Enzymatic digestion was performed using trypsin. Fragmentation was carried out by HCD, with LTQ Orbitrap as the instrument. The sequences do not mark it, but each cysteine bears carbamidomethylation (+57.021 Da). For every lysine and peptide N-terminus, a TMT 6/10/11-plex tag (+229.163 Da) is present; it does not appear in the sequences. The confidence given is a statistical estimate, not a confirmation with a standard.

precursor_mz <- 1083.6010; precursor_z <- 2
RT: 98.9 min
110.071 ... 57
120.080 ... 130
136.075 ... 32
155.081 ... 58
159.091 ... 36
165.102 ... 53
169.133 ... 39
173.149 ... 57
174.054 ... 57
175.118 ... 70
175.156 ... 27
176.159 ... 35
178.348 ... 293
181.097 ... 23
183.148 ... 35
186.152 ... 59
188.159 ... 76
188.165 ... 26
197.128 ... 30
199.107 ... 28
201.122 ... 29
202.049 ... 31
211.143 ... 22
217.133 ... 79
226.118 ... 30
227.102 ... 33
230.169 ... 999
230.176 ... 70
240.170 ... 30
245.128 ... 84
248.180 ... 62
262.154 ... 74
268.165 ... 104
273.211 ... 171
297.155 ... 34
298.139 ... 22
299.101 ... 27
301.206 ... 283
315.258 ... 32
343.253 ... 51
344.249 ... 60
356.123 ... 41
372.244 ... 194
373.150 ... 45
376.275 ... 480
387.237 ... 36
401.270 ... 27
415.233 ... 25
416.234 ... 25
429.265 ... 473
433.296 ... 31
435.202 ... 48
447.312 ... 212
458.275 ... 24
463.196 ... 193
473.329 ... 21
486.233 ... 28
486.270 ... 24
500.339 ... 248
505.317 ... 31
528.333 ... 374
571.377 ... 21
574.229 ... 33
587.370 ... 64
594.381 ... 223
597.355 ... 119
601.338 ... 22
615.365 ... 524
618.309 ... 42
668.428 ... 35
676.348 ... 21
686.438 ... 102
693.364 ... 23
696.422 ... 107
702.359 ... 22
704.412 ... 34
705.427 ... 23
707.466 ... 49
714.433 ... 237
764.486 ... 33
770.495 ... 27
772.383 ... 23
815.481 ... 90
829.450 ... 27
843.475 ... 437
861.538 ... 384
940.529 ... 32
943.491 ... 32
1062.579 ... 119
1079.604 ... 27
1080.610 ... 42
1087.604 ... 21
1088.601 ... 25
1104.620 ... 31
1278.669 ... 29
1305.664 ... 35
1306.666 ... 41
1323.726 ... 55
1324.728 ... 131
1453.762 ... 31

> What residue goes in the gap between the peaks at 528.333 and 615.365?
Gap of 87.032 observed, consistent with residue mass 87.032 for serine (S).

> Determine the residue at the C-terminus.
The residue is lysine (K).

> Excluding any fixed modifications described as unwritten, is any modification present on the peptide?
Yes. On the peptide: dioxidation on W10.

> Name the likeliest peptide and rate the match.
AAGVSVEPFW[+31.9898]PGLFAK (0.90)

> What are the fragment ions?
376.275 [y1 +K] | 447.312 [y2 +A] | 594.381 [y3 +F] | 707.466 [y4 +L] | 764.486 [y5 +G] | 861.538 [y6 +P] | 1079.604 [y7 +W[+31.9898]] | 1323.726 [y9 +PF] | 301.206 [b1 +A] | 372.244 [b2 +A] | 429.265 [b3 +G] | 528.333 [b4 +V] | 615.365 [b5 +S] | 714.433 [b6 +V] | 843.475 [b7 +E] | 940.529 [b8 +P] | 1087.604 [b9 +F] | 1305.664 [b10 +W[+31.9898]] | 1062.579 [y7-NH3] | 597.355 [b5-H2O] | 696.422 [b6-H2O] | 273.211 [a1] | 344.249 [a2] | 401.270 [a3] | 500.339 [a4] | 587.370 [a5] | 686.438 [a6] | 815.481 [a7] | 155.081 [internal PG] | 199.107 [internal EP-CO] | 217.133 [internal PF-CO] | 227.102 [internal EP] | 245.128 [internal PF] | 268.165 [internal PGL] | 373.150 [internal W[+31.9898]PG] | 415.233 [internal PGLF] | 463.196 [internal PFW[+31.9898]] | 486.233 [internal W[+31.9898]PGL] | 486.270 [internal PGLFA] | 120.080 [immonium F] | 159.091 [immonium W] | 230.169 [cleaved tag] | 1088.601 [b9+i] | 1306.666 [b10+i]

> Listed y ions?
y1, y2, y3, y4, y5, y6, y7 and y9.

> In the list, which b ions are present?
b1, b2, b3, b4, b5, b6, b7, b8, b9 and b10.